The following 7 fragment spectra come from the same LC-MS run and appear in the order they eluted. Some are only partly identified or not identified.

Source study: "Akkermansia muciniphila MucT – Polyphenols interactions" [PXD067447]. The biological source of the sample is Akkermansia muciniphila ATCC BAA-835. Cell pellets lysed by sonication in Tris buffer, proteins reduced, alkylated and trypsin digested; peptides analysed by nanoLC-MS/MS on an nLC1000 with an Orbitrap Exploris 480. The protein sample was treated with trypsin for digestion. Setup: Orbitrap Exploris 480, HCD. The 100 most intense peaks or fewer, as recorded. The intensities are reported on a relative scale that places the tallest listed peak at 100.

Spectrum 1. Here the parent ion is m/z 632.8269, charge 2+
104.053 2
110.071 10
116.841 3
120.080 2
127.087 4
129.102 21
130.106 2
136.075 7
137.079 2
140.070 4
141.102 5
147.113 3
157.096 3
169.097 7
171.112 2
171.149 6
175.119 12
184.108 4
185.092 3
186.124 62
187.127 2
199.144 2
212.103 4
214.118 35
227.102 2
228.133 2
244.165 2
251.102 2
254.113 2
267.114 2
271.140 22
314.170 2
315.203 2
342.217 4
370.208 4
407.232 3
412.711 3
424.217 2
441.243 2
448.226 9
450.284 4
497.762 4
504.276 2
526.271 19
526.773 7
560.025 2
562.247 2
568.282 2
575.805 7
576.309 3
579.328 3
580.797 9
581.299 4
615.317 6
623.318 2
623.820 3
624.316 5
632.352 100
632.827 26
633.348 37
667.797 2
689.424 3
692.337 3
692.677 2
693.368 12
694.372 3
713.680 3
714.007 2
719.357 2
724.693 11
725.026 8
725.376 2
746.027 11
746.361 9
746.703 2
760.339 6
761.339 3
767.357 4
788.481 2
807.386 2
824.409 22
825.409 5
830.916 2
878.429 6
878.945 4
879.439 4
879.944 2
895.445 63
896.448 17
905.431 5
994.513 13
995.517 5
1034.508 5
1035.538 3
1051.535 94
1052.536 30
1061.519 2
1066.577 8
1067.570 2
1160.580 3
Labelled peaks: no assignments
Sequences that fit: unassigned

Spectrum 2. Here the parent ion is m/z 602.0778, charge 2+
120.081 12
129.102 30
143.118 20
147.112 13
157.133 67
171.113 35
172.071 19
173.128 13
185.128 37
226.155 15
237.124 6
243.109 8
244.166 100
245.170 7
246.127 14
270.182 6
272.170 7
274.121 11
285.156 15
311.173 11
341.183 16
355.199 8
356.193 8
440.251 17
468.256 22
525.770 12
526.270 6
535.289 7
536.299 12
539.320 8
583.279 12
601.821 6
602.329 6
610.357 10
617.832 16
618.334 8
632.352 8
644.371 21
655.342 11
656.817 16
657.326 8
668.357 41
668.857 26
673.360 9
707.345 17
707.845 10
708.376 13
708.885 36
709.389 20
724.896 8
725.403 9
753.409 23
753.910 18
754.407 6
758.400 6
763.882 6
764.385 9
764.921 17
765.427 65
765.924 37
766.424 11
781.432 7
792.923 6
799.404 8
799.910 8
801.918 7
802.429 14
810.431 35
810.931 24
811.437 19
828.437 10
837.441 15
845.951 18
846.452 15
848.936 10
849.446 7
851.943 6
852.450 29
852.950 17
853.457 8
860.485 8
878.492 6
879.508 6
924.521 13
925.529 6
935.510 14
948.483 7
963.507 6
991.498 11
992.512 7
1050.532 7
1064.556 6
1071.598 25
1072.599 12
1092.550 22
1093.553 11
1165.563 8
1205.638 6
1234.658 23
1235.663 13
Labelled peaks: no assignments
Sequences that fit: no reliable match
Seems to contain ions of: LANGLTYFIRPNAEPK/3 at m/z 602.00, with y1 147.112, b2 185.128, y2 244.166, b4 356.193, y6 655.342, y7 811.437, y8 924.521, y9 1071.598, y10 1234.658

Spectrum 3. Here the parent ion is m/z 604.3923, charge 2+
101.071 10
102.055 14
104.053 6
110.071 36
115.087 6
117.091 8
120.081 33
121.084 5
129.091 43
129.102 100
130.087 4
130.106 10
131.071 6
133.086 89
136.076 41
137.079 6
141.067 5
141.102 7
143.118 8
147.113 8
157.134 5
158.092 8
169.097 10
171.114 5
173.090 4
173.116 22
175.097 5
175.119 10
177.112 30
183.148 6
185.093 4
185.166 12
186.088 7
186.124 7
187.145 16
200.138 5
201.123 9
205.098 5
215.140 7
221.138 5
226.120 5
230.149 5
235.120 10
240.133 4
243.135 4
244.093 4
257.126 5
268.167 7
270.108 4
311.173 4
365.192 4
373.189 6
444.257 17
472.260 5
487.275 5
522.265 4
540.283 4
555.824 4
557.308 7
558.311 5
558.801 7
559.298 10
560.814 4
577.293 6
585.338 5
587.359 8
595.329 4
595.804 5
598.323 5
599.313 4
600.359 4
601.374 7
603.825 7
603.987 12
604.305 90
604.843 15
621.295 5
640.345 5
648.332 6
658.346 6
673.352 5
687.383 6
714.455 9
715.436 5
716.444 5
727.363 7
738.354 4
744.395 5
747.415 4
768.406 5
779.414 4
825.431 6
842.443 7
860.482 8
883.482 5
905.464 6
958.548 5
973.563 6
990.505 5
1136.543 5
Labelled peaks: no assignments
Sequences that fit: no peptide assigned

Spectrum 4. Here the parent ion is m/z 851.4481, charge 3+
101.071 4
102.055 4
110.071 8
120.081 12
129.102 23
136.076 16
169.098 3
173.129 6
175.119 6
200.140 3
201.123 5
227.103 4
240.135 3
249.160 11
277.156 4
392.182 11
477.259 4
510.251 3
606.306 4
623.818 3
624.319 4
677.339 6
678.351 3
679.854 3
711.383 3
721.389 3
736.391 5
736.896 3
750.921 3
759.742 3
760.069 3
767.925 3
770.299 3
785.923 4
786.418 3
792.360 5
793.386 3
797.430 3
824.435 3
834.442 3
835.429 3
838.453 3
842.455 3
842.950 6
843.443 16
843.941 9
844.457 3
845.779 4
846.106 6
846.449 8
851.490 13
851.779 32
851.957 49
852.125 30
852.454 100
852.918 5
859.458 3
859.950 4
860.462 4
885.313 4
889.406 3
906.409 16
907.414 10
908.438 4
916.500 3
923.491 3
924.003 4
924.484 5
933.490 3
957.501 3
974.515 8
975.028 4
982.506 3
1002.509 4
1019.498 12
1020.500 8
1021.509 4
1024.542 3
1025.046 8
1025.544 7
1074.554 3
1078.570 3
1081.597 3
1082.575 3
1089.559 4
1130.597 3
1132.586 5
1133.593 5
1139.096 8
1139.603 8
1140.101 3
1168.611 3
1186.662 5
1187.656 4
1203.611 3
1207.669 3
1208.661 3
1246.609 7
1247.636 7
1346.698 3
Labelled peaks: no assignments
Sequences that fit: no reliable match

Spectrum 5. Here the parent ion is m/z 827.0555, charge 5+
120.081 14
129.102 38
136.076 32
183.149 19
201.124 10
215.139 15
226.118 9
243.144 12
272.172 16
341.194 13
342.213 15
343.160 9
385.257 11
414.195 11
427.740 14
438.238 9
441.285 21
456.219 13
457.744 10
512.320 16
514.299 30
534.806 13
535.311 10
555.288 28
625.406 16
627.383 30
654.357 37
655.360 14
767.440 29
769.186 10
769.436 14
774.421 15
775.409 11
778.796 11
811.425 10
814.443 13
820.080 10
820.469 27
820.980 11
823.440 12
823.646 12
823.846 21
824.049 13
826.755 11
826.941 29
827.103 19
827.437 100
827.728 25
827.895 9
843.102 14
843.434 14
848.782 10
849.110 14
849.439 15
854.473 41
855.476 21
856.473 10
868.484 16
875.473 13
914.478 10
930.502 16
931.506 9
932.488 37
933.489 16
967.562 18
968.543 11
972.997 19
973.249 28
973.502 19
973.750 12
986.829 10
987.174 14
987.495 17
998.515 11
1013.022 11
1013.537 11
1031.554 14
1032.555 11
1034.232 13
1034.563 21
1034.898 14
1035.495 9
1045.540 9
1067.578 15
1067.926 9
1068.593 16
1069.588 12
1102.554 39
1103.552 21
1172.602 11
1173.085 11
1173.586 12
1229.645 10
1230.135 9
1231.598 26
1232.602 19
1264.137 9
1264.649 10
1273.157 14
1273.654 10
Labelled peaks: no assignments
Sequences that fit: unassigned

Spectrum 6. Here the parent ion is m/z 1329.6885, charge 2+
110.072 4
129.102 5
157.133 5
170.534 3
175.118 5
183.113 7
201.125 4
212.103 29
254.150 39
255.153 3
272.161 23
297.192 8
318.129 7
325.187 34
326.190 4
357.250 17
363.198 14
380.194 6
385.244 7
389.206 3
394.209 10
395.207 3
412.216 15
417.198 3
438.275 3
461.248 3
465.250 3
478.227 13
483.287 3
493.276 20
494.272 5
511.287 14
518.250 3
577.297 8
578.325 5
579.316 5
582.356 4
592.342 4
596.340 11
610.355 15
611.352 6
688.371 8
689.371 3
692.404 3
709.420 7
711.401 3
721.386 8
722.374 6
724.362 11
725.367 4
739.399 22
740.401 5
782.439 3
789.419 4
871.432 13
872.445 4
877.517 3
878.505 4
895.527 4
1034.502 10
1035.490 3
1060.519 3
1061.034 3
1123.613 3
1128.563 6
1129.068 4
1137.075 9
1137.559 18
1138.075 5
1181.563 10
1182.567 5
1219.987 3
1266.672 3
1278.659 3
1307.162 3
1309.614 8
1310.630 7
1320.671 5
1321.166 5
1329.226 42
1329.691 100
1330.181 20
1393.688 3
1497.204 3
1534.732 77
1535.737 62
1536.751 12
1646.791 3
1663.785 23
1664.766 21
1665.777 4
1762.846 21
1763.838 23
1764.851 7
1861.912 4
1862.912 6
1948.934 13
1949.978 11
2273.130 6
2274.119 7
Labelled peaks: no assignments
Sequences that fit: unidentified

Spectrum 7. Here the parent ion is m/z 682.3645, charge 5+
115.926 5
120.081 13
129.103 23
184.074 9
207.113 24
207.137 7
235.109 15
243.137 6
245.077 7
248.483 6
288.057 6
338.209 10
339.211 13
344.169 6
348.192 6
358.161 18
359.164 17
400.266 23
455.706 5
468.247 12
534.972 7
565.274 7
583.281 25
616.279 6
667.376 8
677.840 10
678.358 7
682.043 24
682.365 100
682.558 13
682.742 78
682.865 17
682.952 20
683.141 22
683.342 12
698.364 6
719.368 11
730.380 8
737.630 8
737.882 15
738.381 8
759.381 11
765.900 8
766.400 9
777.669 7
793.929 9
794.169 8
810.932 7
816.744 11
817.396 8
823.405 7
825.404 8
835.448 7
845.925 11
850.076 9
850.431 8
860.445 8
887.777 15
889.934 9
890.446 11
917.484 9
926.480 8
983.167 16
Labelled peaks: no assignments
Sequences that fit: unassigned